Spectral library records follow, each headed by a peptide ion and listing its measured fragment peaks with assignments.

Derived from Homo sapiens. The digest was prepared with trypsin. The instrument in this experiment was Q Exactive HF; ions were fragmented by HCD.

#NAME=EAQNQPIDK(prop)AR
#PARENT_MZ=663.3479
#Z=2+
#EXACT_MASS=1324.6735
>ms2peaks
755.44 999 y6
644.37 424
129.10 184
997.55 171 y8
622.29 160
101.07 158 imm Q
682.32 157
311.14 147 b3-18
545.31 147 y4
175.12 139 y1
980.59 132
140.11 126
490.80 110
430.28 107 y3
243.11 100 int(QN)
883.50 87 y7
183.08 84 b2-18
329.15 76 b3
938.58 70
428.29 70
226.08 70
425.18 67 b4-18
354.14 65
866.48 64 y7-17
416.26 63
534.32 61
553.24 61 b5-18
200.10 60 int(AQ)
655.84 55
337.12 50
658.39 48 y5
246.16 47 y2
646.36 44
981.58 44
155.08 41
173.09 41 a2
655.35 40
433.25 40 y7-18^2
226.16 39
571.25 39 b5
738.41 38 y6-17
604.28 36
110.07 36
129.07 35
378.23 34 y6^2
218.01 34
442.21 34 int(AQNQ)
380.16 33
536.21 33
303.26 33
225.10 31
443.19 31 b4
102.06 29 a1
653.87 27
755.28 26
159.08 26
158.09 25 y1-17
371.17 25 int(QNQ)
272.17 25
1067.63 25
554.31 25
408.16 24
754.49 24
112.09 24 imm R-17
865.49 23 y7-18
584.84 23
154.09 22
426.17 22 b4-17
171.08 22
665.32 22
375.19 21
668.38 21
147.11 21
460.21 20
201.09 20 b2
130.10 20
545.79 19
374.19 19
492.17 19
126.09 18
642.35 18
169.10 18
1168.67 18
618.35 17
131.08 17
654.36 17
288.20 17
412.22 16
353.16 16
537.20 16
113.07 16
116.07 15
528.29 15
198.09 15
569.38 15
507.29 15
204.13 15
157.14 15
242.12 15
130.09 14
END
Certainty: 90%

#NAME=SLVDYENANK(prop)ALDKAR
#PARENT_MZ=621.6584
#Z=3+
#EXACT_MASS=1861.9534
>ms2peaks
173.13 999 a2
1030.50 516
201.12 451 b2
140.11 427
946.50 400
187.14 386
782.39 370 y13^2
175.12 358 y1
842.41 358
831.93 274 y14^2
833.41 235
724.88 233 y12^2
271.14 203
508.28 203
971.56 201 y8
136.08 195 imm Y
578.83 186 y10^2
298.21 175
673.40 175 y6
643.34 165 y11^2
973.45 163
959.46 163
374.25 149 y3
251.10 136 int(DY-28)
1156.65 136 y10
1042.61 133 y9
215.14 130
615.36 117
828.43 112
489.28 112 y4
172.07 108
578.35 95
857.51 91 y7
129.10 90
787.44 86
674.39 85
602.36 85 y5
521.80 83 y9^2
1157.63 79
773.89 79 y13-17^2
823.41 73 y14-17^2
716.37 73 y12-17^2
379.24 67
246.16 65 y2
215.10 65 int(VD)
1069.53 62
578.01 60
293.11 60
487.16 57
279.10 54 int(DY)
157.13 53
634.84 53 y11-17^2
615.02 52
300.19 52 b3
358.12 52
768.38 51
618.31 49
415.22 48 b4
740.44 48
593.22 48
276.17 47
421.71 47
443.76 47
612.35 46
158.09 45 y1-17
1285.68 45 y11
565.81 44
486.28 43 y8^2
549.82 43
674.85 43
831.48 43
498.32 43
286.18 42
820.42 41
1087.51 41
1139.64 41
613.32 41
411.30 40
746.38 40
187.11 39 int(VD-28)
187.13 39
627.36 39
1268.66 38 y11-17
169.10 38
185.17 38
707.37 37
769.37 37
929.48 37
130.10 36
265.12 36
143.12 36
765.37 36
245.08 36
375.25 35
444.30 35
834.40 35
613.81 35
954.54 35 y8-17
213.12 34
303.23 34
END
Certainty: 90%

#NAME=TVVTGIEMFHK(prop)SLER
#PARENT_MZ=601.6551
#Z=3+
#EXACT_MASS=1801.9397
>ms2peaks
173.13 999 a2
201.12 504 b2
802.42 322 y13^2+i
825.46 321 y6
752.88 310
140.11 310
701.87 296 y11^2
303.23 293
752.39 284 y12^2
972.52 227 y7
688.40 221 y5
175.12 186 y1
1232.62 184 y9
801.92 175 y13^2
845.47 158
965.57 157
1103.58 133 y8
483.29 129
504.28 118 y4
922.55 116
1104.57 115
413.23 108 y6^2
130.10 106
129.10 101
199.18 97
227.18 93
240.13 92
143.12 87 int(GI-28)
1127.52 82
193.26 78
244.17 75
235.04 74
516.50 73
230.00 71
240.10 70
128.11 67
453.95 63
190.98 63
258.11 63
127.75 60
171.11 59 int(GI)
END
Certainty: 90%